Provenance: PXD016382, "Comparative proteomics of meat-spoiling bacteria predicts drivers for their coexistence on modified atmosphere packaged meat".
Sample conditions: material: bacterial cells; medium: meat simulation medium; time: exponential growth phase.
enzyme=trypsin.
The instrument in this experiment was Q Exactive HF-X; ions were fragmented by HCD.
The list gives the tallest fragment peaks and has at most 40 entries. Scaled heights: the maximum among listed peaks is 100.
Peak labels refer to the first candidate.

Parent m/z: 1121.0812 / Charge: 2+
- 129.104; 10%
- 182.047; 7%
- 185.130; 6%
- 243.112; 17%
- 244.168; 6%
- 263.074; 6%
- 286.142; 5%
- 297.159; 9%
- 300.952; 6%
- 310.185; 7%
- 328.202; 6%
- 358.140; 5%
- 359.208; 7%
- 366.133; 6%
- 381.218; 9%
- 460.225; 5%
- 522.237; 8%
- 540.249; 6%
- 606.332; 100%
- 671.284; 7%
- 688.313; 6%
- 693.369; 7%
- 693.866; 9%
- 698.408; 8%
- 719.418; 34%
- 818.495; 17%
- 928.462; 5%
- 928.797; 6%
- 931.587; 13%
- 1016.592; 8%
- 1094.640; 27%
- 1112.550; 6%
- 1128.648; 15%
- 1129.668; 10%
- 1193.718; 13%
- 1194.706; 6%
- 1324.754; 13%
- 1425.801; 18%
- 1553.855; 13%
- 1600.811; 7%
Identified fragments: 129.104 y1-H2O | 243.112 b3 | 297.159 int. PQA | 381.218 y3 | 460.225 int. QTMV | 540.249 b6-NH3 | 606.332 y5 | 671.284 b7-NH3 | 688.313 b7 | 719.418 y6 | 818.495 y7 | 1094.640 y9 | 1193.718 y10 | 1324.754 y11 | 1425.801 y12 | 1553.855 y13
Putative IDs:
#1 ANGLSNMQTMVYIVLPQAYK | 0.90
Explained intensity: 64% | Bonds covered: 10 of 19 | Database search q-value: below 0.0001